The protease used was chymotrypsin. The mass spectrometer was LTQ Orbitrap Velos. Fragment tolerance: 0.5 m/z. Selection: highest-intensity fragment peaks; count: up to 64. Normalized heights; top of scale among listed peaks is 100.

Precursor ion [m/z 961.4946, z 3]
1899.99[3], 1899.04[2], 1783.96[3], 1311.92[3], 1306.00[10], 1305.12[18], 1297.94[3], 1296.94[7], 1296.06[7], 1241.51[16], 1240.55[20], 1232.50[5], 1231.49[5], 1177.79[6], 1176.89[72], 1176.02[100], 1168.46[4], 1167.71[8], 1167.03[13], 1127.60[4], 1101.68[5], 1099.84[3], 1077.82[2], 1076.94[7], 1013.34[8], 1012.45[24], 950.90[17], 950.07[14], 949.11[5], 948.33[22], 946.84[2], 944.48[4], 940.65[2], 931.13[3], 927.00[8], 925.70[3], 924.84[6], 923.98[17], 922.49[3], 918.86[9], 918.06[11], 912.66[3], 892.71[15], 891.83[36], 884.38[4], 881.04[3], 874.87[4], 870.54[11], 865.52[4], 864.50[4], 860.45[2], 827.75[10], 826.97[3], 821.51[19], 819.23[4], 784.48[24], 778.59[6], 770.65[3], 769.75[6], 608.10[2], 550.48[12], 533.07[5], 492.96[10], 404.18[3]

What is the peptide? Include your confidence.
NC[+57.0215]EEPTEKLPFPIIDDRNRELAIL
Match probability: 99%

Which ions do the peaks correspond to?
y20 2+ 1176.02 | y15 2+ 891.83 | y20 3+ 784.48 | y17 2+ 1012.45 | y16 2+ 948.33 | y21 2+ 1240.55 | y21-H2O 3+ or y21-NH3 3+ 821.51 | y22 2+ 1305.12 | b16 2+ 950.07 | y20-H2O 2+ or y20-NH3 2+ 1167.03 | y9 2+ 550.48 | b23 3+ or y23-NH3 3+ 918.06 | y22 3+ 870.54 | y8 2+ 492.96 | b4 533.07 | b9 1101.68 | b16 isotope 1899.99 | b3 404.18 | b15 1783.96 | b16 1899.04 | b7 860.45 | y10 2+ 608.10

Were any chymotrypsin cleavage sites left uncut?
The enzyme failed to cut after L21, giving a count of 1.

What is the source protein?
Peroxiredoxin-6 (PRDX6, P30041), residues 90 to 113.

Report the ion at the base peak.
mz=1176.02; ion=y20 2+; description=the last 20 residues (PTEKLPFPIIDDRNRELAIL), charge 2+